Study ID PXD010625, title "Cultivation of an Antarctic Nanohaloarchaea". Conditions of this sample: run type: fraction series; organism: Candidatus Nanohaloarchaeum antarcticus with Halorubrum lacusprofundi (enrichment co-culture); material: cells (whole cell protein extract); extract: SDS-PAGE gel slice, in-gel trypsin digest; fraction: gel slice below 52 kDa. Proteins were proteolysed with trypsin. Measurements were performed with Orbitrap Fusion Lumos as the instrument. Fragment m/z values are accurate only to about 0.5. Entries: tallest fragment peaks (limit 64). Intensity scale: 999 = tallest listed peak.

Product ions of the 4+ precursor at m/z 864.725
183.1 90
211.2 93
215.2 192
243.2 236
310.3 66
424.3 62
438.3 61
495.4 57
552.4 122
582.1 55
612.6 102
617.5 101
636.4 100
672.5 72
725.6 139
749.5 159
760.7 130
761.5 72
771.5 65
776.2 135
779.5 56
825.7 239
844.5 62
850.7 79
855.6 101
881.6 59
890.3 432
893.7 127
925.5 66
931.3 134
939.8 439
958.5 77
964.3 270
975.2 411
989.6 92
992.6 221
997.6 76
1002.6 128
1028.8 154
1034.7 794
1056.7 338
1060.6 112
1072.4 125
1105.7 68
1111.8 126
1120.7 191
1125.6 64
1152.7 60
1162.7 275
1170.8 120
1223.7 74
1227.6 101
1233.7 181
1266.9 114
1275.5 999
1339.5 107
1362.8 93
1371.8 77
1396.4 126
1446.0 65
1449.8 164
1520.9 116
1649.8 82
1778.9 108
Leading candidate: EILPIVNKPLVQYAVEEASEAGIKDIGFVTGR [99%]
Mods: none | Backbone bonds with an ion: 21 of 31 | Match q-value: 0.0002 | Stretches of unproven order: E1-I2, P4-I5, P9-V11, K24-D25, G27-R32
Assigned peaks:
* 1275.5 = y24(2+)
* 1034.7 = y29(3+)
* 939.8 = y18(2+)
* 890.3 = y17(2+)
* 975.2 = y19(2+)
* 1056.7 = y20(2+)
* 1162.7 = y11
* 964.3 = y27(3+)
* 825.7 = y16(2+)
* 243.2 = b2
* 992.6 = y9
* 215.2 = a2 or y2-NH3
* 1120.7 = y21(2+)
* 1233.7 = y12
* 1449.8 = y14
* 749.5 = y7
* 725.6 = y14(2+)
* 931.3 = y26(3+) or y18-NH3(2+)
* 1396.4 = y26(2+)
* 1520.9 = y15
* 1778.9 = y17
* 1339.5 = y25(2+)
* 617.5 = y12(2+)
* 636.4 = y6
* 1362.8 = y13
* 1649.8 = y16
* 850.7 = y24(3+)
* 1223.7 = b23-H2O(2+)
* 1105.7 = y10
* 1446.0 = y27(2+)
* 779.5 = b7
* 582.1 = y11(2+)